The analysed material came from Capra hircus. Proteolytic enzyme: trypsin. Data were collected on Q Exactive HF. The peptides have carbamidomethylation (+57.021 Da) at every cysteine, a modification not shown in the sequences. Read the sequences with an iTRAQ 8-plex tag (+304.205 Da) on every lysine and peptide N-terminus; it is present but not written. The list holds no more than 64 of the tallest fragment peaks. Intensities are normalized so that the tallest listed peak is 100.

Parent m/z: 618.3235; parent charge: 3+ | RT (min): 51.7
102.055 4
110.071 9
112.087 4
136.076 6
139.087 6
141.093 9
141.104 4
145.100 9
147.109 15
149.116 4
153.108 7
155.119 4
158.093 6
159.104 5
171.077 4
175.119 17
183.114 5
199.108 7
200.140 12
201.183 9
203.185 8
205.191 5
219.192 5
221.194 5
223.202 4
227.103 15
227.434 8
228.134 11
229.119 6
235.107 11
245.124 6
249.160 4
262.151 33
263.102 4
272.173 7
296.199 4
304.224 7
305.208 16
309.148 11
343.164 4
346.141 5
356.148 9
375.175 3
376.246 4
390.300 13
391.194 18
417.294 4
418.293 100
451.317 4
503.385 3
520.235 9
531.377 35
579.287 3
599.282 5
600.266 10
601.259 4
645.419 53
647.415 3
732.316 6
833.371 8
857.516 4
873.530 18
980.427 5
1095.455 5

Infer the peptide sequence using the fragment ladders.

From precursor m/z 618.3235 and charge 3+, the neutral mass comes to 1851.949 Da.

y-ion ladder, read starting at the C-terminus, from H2O plus a proton (19.018):
y1 175.119: +156.101 = R
y2 262.151: +87.032 = S
y3 391.194: +129.043 = E
y4 520.235: +129.041 = E
y6 732.316: +212.081 = possibly D + P
y7 833.371: +101.055 = T
y8 980.427: +147.056 = F
y9 1095.455: +115.028 = D
Taking the last y ion from MH+ leaves 757.50 = a stretch of undetermined residues

Reading from the N-terminal end, the b series starts at a proton (1.007):
b1 418.293: +417.286 = L/I with the terminal +304.21
b2 531.377: +113.084 = L/I
b3 645.419: +114.042 = N
b5 873.530: +228.111 = possibly D + L/I, or E + V, or M + P

Joining the ladders at b 645.419 and y 1095.455: 113.09 = L/I

Combined: LLNLDFT[gap 212.081]EESR. These steps give only the mass of each gap. I and L are not distinguished.

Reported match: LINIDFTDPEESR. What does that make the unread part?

212.081 Da is DP, whose residues add up to 212.080.
The peptide's calculated mass is 1851.952 Da.

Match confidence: near certain
Interpreted peaks: 418.293 b1; 645.419 b3; 531.377 b2; 262.151 y2; 873.530 b5; 391.194 y3; 175.119 y1; 227.103 internal PE; 390.300 a1; 200.140 internal IN-CO; 309.148 y5 2+; 228.134 internal IN; 235.107 internal DF-CO; 600.266 y5-NH3; 520.235 y4; 833.371 y7; 199.108 internal PE-CO; 732.316 y6; 229.119 internal ID; 158.093 y1-NH3; 245.124 y2-NH3; 980.427 y8; 599.282 y5-H2O; 1095.455 y9; 112.087 immonium R-NH3; 102.055 immonium E; 263.102 internal DF; 503.385 a2